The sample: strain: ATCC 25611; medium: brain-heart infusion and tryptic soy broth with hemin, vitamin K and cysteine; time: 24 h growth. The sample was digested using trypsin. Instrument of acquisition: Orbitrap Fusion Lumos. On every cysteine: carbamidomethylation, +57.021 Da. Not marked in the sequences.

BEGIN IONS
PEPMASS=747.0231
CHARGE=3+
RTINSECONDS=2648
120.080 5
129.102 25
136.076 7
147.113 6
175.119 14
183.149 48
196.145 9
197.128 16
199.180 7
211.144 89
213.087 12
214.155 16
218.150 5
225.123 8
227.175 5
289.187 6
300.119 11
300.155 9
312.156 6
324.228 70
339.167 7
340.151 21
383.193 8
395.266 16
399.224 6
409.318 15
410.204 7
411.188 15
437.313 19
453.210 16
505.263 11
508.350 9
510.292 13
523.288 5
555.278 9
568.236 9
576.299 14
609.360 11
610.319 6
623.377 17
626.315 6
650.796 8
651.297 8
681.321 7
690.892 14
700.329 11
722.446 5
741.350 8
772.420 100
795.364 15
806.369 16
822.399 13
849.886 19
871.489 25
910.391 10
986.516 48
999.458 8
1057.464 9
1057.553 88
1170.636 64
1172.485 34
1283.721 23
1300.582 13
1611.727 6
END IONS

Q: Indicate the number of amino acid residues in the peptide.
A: It contains 19 residues.

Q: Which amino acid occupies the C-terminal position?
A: Arginine, R.

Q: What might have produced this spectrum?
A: QLDALSPDVKDFDNLDYDR, probability 0.99

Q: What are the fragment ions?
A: imm F (120.080); imm Y (136.076); y(1) (175.119); a(2) (214.155); b(2)-17 (225.123); internal-SPD (300.119); internal-LDA (300.155); internal-PDV (312.156); b(3)-18 (339.167); b(3)-17 (340.151); b(4)-18 (410.204); b(4)-17 (411.188); y(3) (453.210); b(5)-18 (523.288); internal-PDVKD (555.278); y(4) (568.236); b(6)-18 (610.319); y(10)^2 (650.796); y(10)^2 M+1 (651.297); y(5) (681.321); y(11)^2 (700.329); p-17^3 (741.350); y(6) (795.364); y(13)^2 (806.369); b(8)-18 (822.399); y(14)^2 (849.886); y(7) (910.391); y(17)^2 (999.458); y(8) (1057.464); y(9) (1172.485); y(10) (1300.582); y(13) (1611.727)
Probable second peptide in the scan: LPIIADVPVASEAAK (2+, m/z 747.43): y(1) (147.113); b(2) (211.144); y(2) (218.150); y(3) (289.187); b(3) (324.228); b(4) (437.313); y(5) (505.263); b(5) (508.350); y(6) (576.299); b(6) (623.377); b(7) (722.446); y(8) (772.420); y(9) (871.489); y(10) (986.516); y(11) (1057.553); y(12) (1170.636); y(13) (1283.721)